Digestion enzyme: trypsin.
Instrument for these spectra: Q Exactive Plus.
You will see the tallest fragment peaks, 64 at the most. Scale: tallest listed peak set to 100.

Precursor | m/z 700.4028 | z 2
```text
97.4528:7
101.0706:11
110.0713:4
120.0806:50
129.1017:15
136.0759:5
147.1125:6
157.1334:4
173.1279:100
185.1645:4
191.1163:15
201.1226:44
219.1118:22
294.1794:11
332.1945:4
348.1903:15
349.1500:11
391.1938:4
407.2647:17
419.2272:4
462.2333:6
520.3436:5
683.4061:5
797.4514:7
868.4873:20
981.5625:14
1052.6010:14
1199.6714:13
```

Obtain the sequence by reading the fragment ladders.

For precursor m/z 700.4028 and charge 2+: neutral mass 1398.791 Da.

Here is the y series, read from the C-terminus and starting from water plus a proton (19.018):
y1 147.1125: +128.0947 = K
y2 294.1794: +147.0669 = F
y3 407.2647: +113.0853 = L/I
y4 520.3436: +113.0789 = L/I
y5 683.4061: +163.0625 = Y
y6 797.4514: +114.0453 = N
y7 868.4873: +71.0359 = A
y8 981.5625: +113.0752 = L/I
y9 1052.6010: +71.0385 = A
y10 1199.6714: +147.0704 = F
Between the last y ion and the whole peptide (MH+): 200.13 = possibly L/I + S, or T + V (order not shown)

b ladder as read from the N-terminus, with a proton (1.007) as the base:
b2 201.1226: +200.1153 = possibly L/I + S, or T + V (order not shown)
b3 348.1903: +147.0677 = F
b4 419.2272: +71.0369 = A

Partial sequence: [gap 200.1153]FALANYLLFK. Mass does not tell L from I, so L stands for either.

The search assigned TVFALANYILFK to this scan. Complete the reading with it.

TV weighs 200.116, for the gap of 200.1153.
The whole peptide comes to 1398.791 Da, against 1398.791 measured.

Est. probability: 0.99
Fragment assignments:
120.0806  immonium F
129.1017  y1-18
136.0759  immonium Y
147.1125  y1
173.1279  a2
191.1163  int FA-28
201.1226  b2
219.1118  int FA
294.1794  y2
332.1945  int FAL
348.1903  b3
349.1500  int ANY
391.1938  int NYI
407.2647  y3
419.2272  b4
462.2333  int LANY
520.3436  y4
683.4061  y5
797.4514  y6
868.4873  y7
981.5625  y8
1052.6010  y9
1199.6714  y10